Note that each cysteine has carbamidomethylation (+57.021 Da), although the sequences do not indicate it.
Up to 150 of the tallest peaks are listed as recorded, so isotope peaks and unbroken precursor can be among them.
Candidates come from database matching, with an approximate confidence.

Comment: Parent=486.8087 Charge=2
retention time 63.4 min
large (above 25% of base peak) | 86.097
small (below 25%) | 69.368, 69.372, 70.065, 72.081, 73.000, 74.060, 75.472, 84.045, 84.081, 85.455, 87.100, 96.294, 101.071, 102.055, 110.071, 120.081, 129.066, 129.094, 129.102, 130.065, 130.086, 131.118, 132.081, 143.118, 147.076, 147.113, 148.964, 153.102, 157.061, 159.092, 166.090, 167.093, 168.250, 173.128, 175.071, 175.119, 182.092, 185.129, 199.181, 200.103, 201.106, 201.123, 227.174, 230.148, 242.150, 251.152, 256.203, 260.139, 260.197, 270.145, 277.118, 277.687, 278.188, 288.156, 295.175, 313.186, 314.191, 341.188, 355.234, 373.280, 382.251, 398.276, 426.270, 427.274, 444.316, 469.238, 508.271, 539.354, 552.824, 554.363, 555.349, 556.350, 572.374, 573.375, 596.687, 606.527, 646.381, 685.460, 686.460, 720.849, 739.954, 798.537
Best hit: SSLIQALLK 0.99
Mass error: +1.4 ppm | Protein match: Guanylate kinase (gmk, Q8XD88) | Location: 18-26 | Taxon: Escherichia coli | Order not shown by the fragments: none
Fragment ions:
y1 147.113
y2 260.197
y3 373.280
y4 444.316
y5 572.374
y6 685.460
y7 798.537
b2 175.071
b3 288.156
y1-H2O 129.102
y1-NH3 130.086
y5-NH3 555.349
b2-H2O 157.061
b3-H2O 270.145
a2 147.076
int(SL-CO) 173.128
int(AL) 185.129
int(LI-CO) 199.181
int(QA) 200.103
int(SL) 201.123
int(LI) 227.174
int(IQ) 242.150
int(IQA) 313.186
int(LIQ) 355.234
int(LIQA) 426.270
Imm-Q-NH3 84.045
Imm-K-NH3 84.081
Imm-L/I 86.097
Imm-Q 101.071
Imm-L/I M+1 87.100
int(IQA) M+1 314.191
int(LIQA) M+1 427.274
y5-NH3 M+1 556.350
y5 M+1 573.375
y6 M+1 686.460

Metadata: The sample comes from Escherichia coli. Digestion protease: trypsin. Acquisition details: instrument Q Exactive, fragmentation HCD.